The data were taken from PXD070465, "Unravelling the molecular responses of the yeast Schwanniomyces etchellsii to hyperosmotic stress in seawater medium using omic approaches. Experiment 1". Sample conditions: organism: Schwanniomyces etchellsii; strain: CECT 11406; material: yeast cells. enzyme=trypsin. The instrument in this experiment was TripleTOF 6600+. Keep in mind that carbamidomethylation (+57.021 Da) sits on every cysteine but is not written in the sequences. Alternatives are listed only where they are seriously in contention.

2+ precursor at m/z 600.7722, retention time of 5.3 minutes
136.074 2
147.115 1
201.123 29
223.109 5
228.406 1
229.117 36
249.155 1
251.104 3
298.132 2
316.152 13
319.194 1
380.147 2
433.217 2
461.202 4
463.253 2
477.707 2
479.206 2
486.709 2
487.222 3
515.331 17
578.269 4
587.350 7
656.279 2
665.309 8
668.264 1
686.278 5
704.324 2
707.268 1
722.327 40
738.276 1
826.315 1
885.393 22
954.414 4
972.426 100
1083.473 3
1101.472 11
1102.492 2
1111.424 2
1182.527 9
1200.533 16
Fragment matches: 147.115 -> y1+ +K, 319.194 -> y3+ +AT, 463.253 -> y5+ +SG, 578.269 -> y6+ +D, 665.309 -> y7+ +S, 722.327 -> y8+ +G, 885.393 -> y9+ +Y, 972.426 -> y10+ +S, 486.709 -> y10++, 1101.472 -> y11+ +E, 229.117 -> b2+ +VE, 316.152 -> b3+ +S, 479.206 -> b4+ +Y, 704.324 -> y8-H2O+, 954.414 -> y10-H2O+, 477.707 -> y10-H2O++, 1083.473 -> y11-H2O+, 461.202 -> b4-H2O+, 201.123 -> a2+, 1200.533 -> parent+, 223.109 -> internal SY-CO, 251.104 -> internal SY, 380.147 -> internal ESY, 136.074 -> imm Y
First choice: VESYGSDSGATK
Confidence: almost certain, 99%
Modifications: none
Molecular formula: C49H77N13O22
Theoretical neutral mass: 1199.5306 Da
Precursor error: -0.6 ppm
Share of listed intensity explained: 85%
Cleavages seen: 9 of 11
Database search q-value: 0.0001